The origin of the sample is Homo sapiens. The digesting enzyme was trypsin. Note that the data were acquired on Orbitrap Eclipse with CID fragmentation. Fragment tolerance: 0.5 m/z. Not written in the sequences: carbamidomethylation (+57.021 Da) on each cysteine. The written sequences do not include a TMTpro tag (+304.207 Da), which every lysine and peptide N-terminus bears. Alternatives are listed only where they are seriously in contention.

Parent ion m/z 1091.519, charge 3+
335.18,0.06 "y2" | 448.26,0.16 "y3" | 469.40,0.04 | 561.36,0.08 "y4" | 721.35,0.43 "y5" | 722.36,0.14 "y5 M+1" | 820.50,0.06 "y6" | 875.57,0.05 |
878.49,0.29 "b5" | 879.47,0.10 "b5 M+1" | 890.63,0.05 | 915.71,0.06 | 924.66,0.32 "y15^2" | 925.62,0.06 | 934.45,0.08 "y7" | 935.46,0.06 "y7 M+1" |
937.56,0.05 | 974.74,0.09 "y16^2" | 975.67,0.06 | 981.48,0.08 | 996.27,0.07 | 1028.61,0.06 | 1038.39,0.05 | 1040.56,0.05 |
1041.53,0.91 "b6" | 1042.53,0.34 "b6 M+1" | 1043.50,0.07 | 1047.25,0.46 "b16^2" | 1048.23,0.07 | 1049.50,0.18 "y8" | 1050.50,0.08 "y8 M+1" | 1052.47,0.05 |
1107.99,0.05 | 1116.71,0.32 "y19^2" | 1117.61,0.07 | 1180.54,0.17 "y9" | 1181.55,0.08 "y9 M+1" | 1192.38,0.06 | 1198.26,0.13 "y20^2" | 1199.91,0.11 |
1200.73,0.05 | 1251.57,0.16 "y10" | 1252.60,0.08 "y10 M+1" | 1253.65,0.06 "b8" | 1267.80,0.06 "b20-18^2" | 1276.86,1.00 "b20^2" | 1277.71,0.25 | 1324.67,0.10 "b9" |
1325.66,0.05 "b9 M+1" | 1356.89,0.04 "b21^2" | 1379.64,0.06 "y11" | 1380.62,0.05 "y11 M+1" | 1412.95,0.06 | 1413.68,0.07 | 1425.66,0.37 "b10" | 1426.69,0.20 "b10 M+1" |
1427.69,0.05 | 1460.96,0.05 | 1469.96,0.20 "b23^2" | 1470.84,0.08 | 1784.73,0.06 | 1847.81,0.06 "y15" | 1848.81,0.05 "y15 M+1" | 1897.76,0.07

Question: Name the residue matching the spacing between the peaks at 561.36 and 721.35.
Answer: Here the gap is 159.99, a match for cysteine (C) with carbamidomethylation with its residue mass of 160.03.

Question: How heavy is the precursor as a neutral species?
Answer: Applying (m/z − 1.00728) × 3 yields 3271.535 Da.

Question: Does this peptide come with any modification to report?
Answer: No modification to report.

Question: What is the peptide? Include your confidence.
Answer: NMNTLYPDATPEELQAMDNVCIICR 0.99

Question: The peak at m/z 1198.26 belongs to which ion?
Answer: Peak m/z 1198.26 -> y20^2: the last 20 residues (YPDATPEELQAMDNVCIICR), charge 2+.